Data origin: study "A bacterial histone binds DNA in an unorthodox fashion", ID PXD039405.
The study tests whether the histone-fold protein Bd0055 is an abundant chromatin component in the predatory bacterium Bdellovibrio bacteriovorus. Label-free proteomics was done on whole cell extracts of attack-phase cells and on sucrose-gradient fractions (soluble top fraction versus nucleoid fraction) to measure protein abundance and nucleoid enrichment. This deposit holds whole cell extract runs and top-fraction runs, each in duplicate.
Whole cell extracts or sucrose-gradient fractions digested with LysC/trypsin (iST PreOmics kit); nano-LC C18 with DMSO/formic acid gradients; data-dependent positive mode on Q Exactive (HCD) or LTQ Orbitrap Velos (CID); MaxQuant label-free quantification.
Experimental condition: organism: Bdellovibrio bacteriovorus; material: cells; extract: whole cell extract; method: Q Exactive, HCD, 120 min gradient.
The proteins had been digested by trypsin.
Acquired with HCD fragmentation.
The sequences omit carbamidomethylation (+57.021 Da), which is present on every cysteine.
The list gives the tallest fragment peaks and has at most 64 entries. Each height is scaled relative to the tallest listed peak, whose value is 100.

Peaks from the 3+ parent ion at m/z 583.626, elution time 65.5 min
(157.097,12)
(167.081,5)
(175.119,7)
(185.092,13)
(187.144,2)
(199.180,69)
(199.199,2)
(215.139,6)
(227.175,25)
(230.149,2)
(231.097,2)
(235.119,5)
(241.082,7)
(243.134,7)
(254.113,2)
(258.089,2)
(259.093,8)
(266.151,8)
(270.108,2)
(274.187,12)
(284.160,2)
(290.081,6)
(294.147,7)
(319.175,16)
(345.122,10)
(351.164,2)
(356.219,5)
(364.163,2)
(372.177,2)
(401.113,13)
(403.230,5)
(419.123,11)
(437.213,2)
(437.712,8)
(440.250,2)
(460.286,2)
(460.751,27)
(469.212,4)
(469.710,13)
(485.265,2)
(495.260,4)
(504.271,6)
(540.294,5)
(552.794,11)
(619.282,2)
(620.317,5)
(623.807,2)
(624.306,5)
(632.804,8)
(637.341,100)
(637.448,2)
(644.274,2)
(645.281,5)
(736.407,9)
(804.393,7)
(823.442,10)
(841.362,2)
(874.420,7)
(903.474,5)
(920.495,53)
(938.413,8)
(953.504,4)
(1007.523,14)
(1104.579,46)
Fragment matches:
y1: 175.119
y2: 274.187
y3: 403.230
y4: 540.294
y5: 637.341
y5^2: 319.175
y6: 736.407
y7: 823.442
y8: 920.495
y8^2: 460.751
y9: 1007.523
y9^2: 504.271
y10: 1104.579
y10^2: 552.794
y11^2: 632.804
b2: 227.175
b3: 356.219
b4: 485.265
y5-NH3: 620.317
y8-NH3: 903.474
y9-H2O^2: 495.260
y11-H2O^2: 623.807
a2: 199.180
int PS-CO: 157.097
int PS-H2O: 167.081
int PS: 185.092
int IE-CO: 215.139
int EE-CO: 231.097
int PH: 235.119
int EE-H2O: 241.082
int IE: 243.134
int CP: 258.089
int EE: 259.093
int PSV-H2O: 266.151
int PSV: 284.160
int EC: 290.081
int CPS: 345.122
int PHE: 364.163
int IEE: 372.177
int EEC-H2O: 401.113
int EEC: 419.123
Plausible peptides:
- IIEECPSPSVPHEVR (99%)
Formula: C75H121N21O25S
Share of listed intensity explained: 86%
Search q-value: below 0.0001
Protein match: Acetyl-CoA carboxylase biotin carboxylase subunit (B9G79_00425, A0A1Z3N3U8)
Protein positions: 240-254